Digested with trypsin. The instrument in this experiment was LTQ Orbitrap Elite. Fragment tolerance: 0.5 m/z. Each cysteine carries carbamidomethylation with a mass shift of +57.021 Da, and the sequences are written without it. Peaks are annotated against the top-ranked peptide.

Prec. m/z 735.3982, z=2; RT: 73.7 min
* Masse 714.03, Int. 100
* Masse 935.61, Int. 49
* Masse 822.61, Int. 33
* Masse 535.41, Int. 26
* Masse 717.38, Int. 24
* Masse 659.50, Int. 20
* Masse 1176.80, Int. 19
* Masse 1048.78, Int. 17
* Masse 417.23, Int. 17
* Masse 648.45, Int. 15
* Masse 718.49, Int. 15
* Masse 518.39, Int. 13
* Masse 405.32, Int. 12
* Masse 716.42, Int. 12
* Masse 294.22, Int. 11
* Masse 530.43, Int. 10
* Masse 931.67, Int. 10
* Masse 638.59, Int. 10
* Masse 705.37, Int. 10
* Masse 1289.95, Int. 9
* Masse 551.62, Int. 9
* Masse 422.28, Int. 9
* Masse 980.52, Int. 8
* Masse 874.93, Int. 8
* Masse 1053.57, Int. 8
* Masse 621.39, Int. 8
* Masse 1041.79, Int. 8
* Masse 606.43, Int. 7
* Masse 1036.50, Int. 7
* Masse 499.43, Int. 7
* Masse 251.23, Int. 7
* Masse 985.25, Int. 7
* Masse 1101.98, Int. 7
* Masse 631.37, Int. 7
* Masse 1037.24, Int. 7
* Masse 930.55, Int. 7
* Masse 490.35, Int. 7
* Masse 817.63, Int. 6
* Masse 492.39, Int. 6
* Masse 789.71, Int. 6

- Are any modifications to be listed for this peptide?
  Yes, the peptide has carbamylation on the N-terminus.

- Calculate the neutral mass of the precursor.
  1468.782 Da, obtained as 2 × (m/z − 1.00728).

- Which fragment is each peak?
  935.61 = y7; 822.61 = y6; 535.41 = b4; 659.50 = y5; 1176.80 = y9; 1048.78 = y8; 417.23 = y3; 648.45 = b5; 518.39 = b4-NH3; 405.32 = b3-NH3; 294.22 = b2; 530.43 = y4; 1289.95 = y10; 422.28 = b3; 1053.57 = b8; 631.37 = b5-NH3

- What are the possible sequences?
  (carb)-HLQIIYEINQR
Estimated confidence: probable

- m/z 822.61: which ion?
  The m/z 822.61 peak is y6, meaning the last 6 residues (YEINQR), charge 1+.

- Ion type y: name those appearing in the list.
  y3, y4, y5, y6, y7, y8, y9 and y10.